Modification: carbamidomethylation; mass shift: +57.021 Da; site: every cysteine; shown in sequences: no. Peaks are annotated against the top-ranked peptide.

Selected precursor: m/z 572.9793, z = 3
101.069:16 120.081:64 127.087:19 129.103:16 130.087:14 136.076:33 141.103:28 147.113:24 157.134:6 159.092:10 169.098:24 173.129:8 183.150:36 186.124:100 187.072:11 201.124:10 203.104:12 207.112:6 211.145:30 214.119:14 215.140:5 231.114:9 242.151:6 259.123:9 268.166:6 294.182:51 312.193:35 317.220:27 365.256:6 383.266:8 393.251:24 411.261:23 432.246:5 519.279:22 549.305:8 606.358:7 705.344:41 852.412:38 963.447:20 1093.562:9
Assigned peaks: 120.081 Imm-F | 129.103 y1-H2O | 130.087 y1-NH3 | 147.113 y1 | 173.129 internal TV-CO | 183.150 internal PL-CO | 186.124 a2 | 187.072 internal GE | 201.124 internal TV | 211.145 internal PL | 214.119 b2 | 215.140 internal LT | 242.151 internal IQ | 294.182 internal PLT-H2O | 312.193 internal PLT | 317.220 y3 | 411.261 internal VPLT | 432.246 y4 | 519.279 y5 | 606.358 b6-H2O | 705.344 y7 | 852.412 y8 | 963.447 y9-NH3 | 1093.562 y10
Putative IDs:
#1 NVPLTVIQFGESDGLK: almost certain, 99%
PTMs: none; Formula: C77H125N19O25; Theoretical neutral mass: 1715.9094 Da; From protein: Trypsin (FUT82_10710, A0A0B7GW20); Position in protein: 170-185; Order not fixed by the main ion series: N1-V2, P3-V6, I7-Q8, G10-E11, G14-L15

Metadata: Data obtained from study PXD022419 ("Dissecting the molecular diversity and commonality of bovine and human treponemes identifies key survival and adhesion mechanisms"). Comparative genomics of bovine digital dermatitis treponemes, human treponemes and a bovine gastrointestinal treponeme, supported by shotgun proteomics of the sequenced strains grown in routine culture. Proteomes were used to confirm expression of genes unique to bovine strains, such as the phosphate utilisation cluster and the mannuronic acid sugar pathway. Sample conditions: material: cell pellet. Protease for the digest: trypsin. These spectra were measured on Q Exactive.